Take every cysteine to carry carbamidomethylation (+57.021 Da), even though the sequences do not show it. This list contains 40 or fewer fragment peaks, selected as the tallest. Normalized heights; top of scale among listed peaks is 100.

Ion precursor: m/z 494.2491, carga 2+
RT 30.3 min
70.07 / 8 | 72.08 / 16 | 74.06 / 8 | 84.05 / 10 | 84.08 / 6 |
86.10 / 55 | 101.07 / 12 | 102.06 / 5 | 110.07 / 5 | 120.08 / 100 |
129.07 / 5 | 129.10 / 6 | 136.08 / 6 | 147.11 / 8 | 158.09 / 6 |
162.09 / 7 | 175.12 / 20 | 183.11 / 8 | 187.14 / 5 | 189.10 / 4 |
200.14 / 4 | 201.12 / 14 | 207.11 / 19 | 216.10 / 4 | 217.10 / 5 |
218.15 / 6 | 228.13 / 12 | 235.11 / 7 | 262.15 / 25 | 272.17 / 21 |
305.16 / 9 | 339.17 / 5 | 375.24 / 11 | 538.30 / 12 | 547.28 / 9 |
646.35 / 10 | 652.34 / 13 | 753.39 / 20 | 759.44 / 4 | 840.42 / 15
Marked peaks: 175.12 = y1; 262.15 = y2; 375.24 = y3; 538.30 = y4; 652.34 = y5; 753.39 = y6; 840.42 = y7; 235.11 = b2; 158.09 = y1-NH3; 217.10 = b2-H2O; 207.11 = a2; 183.11 = internal LS-H2O; 201.12 = internal LS; 216.10 = internal TN; 74.06 = imm. T; 86.10 = imm. L/I; 120.08 = imm. F; 136.08 = imm. Y
Best hit: FSTNYLSR [0.99]
PTMs: none | Formula: C44H66N12O14 | Monoisotopic mass: 986.4821 Da | Precursor error: +1.5 ppm | Backbone bonds with an ion: 7 of 7 | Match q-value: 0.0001 | Precursor neutral mass: 986.484 Da

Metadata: Protein digestion was performed with trypsin. Fragmented by HCD.